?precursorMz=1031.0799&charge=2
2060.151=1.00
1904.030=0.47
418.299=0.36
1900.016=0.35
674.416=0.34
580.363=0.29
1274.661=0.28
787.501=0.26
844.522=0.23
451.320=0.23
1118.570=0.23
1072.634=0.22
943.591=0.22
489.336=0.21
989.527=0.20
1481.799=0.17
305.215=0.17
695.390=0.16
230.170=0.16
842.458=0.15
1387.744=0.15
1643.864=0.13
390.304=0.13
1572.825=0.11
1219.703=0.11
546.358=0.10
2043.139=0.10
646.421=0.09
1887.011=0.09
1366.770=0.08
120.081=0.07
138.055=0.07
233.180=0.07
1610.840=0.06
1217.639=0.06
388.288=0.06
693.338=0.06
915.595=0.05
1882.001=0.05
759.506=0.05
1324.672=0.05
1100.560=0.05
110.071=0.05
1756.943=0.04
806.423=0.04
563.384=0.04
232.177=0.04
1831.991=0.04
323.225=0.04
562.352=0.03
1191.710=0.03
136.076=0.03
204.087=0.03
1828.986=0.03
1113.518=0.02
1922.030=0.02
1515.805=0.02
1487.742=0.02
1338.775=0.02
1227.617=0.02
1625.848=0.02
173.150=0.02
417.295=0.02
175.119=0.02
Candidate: [+304.2071]-LAGQLGVEFFDEK[+304.2071] (confidence 99%)
Modified residues: a TMTpro tag on the N-terminus and a TMTpro tag on K13 | Chemical formula: C83[13C]14H151N17[15N]4O27 | Monoisotopic mass: 2060.1439 Da | Precursor mass error: +0.6 ppm | Explained intensity: 63% | Bond coverage: 12 of 12 | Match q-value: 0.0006 | Precursor neutral mass: 2060.145 Da | Residues whose order the peaks leave open: none
Peaks accounted for:
imm. F	120.081
tag ion	305.215
a1	390.304
b1	418.299
y1	451.320
b2	489.336
b3	546.358
y2-18	562.352
y2	580.363
a4	646.421
b4	674.416
y3	695.390
a5	759.506
b5	787.501
y4	842.458
b6	844.522
a7	915.595
b7	943.591
y5	989.527
b8	1072.634
y6-18	1100.560
y6	1118.570
a9	1191.710
y7	1217.639
b9	1219.703
y8	1274.661
a10	1338.775
b10	1366.770
y9	1387.744
b11	1481.799
y10	1515.805
y11	1572.825
b12	1610.840
y12-18	1625.848
y12	1643.864

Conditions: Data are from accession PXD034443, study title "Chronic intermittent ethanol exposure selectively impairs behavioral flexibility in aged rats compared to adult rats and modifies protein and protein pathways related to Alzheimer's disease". Organism(s): Rattus norvegicus. Experimental condition: material: hippocampus; time: young adult (8 weeks old at start); tmt mix: ethanol gavage and water gavage rats; fraction: 5. Digestion: trypsin. What were the spectra measured on? Q Exactive HF.